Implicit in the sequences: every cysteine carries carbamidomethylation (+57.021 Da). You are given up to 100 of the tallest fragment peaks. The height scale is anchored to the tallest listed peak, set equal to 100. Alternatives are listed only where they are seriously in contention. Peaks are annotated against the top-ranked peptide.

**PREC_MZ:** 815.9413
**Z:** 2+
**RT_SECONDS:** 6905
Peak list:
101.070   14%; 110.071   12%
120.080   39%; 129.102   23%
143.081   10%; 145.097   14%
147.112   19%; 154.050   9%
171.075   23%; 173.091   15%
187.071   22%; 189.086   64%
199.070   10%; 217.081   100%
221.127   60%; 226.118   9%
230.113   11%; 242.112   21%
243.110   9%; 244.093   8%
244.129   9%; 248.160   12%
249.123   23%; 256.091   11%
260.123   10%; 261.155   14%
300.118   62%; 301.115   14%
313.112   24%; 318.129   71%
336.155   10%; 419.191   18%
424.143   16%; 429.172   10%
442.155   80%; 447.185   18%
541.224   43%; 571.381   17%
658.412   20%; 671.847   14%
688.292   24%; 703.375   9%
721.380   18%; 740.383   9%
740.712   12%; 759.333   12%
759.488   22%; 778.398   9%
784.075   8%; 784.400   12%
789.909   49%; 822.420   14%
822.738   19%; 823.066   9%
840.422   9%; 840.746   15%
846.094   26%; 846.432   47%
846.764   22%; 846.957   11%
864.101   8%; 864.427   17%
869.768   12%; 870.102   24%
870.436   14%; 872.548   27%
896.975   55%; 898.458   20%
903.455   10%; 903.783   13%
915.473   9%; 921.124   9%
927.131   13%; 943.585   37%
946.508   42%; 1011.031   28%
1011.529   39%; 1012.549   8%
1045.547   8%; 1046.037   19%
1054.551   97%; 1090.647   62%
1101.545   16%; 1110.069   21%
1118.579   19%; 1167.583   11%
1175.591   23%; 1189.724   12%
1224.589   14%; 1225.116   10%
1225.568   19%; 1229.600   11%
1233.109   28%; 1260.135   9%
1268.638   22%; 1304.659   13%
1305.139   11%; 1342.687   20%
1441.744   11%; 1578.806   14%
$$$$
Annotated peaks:
- b5+, 442.16
- y10+, 1090.65
- b6+, 541.22
- F immonium, 120.08
- y9+, 943.59
- y8+, 872.55
- b7+, 688.29
- b4+, 313.11
- y1-H2O+, 129.10
- a2+, 171.08
- y6+, 658.41
- y1+, 147.11
- y5+, 571.38
- b5-H2O+, 424.14
- y2+, 248.16
- y11+, 1189.72
- b8+, 759.33
- b3+, 256.09
- b2+, 199.07
- internal GGE, 244.09
Best match: TN(-17.03)GGEVFALTSPLITK
Reliability: likely

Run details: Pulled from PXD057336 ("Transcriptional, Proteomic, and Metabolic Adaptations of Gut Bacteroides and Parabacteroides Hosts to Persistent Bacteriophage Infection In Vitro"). Digested with trypsin. These are HCD spectra acquired on Orbitrap Exploris 480.